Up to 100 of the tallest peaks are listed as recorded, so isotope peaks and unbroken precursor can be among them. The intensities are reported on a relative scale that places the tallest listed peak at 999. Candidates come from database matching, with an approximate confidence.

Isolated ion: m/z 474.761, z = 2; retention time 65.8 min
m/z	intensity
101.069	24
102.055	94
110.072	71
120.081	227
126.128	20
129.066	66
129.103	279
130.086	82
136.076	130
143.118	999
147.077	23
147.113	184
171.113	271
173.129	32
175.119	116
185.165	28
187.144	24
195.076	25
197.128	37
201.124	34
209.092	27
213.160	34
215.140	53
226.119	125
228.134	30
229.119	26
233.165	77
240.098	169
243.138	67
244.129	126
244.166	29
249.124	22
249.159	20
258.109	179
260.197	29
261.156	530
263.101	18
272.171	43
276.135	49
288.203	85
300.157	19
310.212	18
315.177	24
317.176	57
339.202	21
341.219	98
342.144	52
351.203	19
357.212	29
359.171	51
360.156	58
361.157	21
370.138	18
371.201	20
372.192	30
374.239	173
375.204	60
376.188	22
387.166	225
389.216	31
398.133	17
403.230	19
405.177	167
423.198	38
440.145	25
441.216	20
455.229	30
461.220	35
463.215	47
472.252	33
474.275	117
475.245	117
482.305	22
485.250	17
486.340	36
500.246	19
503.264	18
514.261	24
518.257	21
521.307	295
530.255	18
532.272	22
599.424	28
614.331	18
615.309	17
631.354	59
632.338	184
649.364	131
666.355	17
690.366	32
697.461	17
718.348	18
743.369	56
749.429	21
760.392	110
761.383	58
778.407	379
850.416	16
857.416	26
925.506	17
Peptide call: GLEQFINK
Match confidence: 99%
Other possibilities: -
Monoisotopic mass: 947.5076 Da
Explained intensity: 65%
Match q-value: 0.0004
Precursor neutral mass: 947.507 Da
Order not fixed by the main ion series: G1-L2
Fragment matches: 102.055 imm E, 120.081 imm F, 129.103 y1-H2O, 130.086 y1-NH3, 143.118 a2, 147.113 y1, 171.113 b2, 228.134 internal-IN, 240.098 internal-EQ-H2O, 244.129 y2-NH3, 258.109 internal-EQ, 261.156 y2, 276.135 internal-QF, 300.157 b3, 357.212 y3-NH3, 374.239 y3, 375.204 internal-FIN, 387.166 internal-EQF-H2O, 389.216 internal-QFI, 405.177 internal-EQF, 503.264 internal-QFIN, 518.257 internal-LEQF, 521.307 y4, 632.338 y5-NH3, 649.364 y5, 760.392 y6-H2O, 761.383 y6-NH3, 778.407 y6

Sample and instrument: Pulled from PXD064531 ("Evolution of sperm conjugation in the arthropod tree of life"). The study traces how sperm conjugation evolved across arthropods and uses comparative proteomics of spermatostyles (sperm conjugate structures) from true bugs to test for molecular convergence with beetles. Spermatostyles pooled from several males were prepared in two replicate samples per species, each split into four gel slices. Digest: trypsin. Instrument: Orbitrap Fusion Lumos.